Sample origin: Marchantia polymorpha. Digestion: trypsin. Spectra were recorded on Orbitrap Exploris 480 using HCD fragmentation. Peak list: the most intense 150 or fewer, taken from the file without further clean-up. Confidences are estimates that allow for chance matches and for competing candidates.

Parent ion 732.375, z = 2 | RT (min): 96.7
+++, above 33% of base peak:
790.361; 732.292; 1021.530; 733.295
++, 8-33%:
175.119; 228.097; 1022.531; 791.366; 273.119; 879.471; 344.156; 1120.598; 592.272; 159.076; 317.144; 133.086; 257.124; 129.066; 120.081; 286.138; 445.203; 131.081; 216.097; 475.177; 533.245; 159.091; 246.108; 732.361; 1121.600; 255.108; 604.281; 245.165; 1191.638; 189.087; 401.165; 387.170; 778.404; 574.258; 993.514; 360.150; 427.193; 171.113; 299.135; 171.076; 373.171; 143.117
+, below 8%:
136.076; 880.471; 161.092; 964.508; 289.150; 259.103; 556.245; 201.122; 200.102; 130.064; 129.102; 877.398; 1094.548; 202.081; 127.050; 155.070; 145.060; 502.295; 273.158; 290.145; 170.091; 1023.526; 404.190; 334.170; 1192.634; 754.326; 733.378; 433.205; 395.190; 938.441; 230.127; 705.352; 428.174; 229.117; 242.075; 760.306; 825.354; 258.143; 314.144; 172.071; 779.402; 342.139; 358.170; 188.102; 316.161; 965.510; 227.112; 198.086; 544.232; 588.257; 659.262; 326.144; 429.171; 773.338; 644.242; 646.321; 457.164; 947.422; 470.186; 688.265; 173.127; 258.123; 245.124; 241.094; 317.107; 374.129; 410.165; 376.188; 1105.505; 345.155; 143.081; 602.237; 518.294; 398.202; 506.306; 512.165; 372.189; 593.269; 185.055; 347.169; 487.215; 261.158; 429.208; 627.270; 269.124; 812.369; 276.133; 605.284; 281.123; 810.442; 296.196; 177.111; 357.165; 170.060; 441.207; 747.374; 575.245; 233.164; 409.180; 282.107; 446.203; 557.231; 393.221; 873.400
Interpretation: GSQAVGSVFEVLDR
Probability: 0.99
Molecular formula: C63H102N18O22
Calculated mass: 1462.7416 Da
Explained intensity: 22%
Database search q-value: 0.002
Residues the ladder does not order: G1-S2, S7-V8, F9-E10, V11-L12
Identified fragments: imm F at 120.08; b2-H2O at 127.05; b2 at 145.06; y1 at 175.12; a3 at 245.12; b3-H2O at 255.11; b3 at 273.12; y2 at 290.15; a4 at 316.16; b4-H2O at 326.14; b4 at 344.16; b4 isotope at 345.16; internal VFE at 376.19; y4 at 502.30; y6 at 778.40; y6 isotope at 779.40; y8 at 964.51; y8 isotope at 965.51; y9 at 1021.53; y9 isotope at 1022.53; y9 2nd isotope at 1023.53; y10 at 1120.60; y10 isotope at 1121.60; y11 at 1191.64; y11 isotope at 1192.63